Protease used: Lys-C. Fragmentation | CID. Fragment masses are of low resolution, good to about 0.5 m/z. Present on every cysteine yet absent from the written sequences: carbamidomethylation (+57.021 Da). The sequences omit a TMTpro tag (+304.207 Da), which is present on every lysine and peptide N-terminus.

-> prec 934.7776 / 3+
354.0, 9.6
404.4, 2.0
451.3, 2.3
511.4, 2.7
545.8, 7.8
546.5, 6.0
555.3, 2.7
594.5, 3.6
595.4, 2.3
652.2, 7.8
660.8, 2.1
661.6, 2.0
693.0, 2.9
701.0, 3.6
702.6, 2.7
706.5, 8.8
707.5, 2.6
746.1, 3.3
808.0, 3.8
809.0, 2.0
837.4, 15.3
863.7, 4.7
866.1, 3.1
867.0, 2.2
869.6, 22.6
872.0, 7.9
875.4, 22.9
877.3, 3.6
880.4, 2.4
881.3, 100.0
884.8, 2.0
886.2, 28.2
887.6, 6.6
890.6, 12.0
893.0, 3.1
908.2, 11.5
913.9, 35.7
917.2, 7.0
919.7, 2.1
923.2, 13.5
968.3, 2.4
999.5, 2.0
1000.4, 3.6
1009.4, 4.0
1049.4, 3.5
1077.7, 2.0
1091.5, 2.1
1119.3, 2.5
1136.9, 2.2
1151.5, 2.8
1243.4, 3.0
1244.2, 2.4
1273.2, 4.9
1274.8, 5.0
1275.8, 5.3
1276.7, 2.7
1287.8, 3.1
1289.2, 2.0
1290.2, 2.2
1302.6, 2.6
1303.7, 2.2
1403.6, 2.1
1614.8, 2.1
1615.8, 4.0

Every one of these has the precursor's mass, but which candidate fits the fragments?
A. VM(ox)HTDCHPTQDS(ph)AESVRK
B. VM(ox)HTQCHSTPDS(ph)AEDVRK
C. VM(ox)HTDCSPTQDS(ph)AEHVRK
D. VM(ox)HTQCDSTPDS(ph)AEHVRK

B; VM(ox)HTQCHSTPDS(ph)AEDVRK.

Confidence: 95%
Assigned peaks: 354.0 y3^2+ | 404.4 b1 | 451.3 y1 | 511.4 y6^2+ | 545.8 y7-H3PO4^2+ | 701.0 y9^2+ | 702.6 y10-H3PO4^2+ | 706.5 y3 | 707.5 y3 isotope | 746.1 y11-H3PO4^2+ | 808.0 b11^2+ | 1302.6 y9-H3PO4 | 1614.8 b11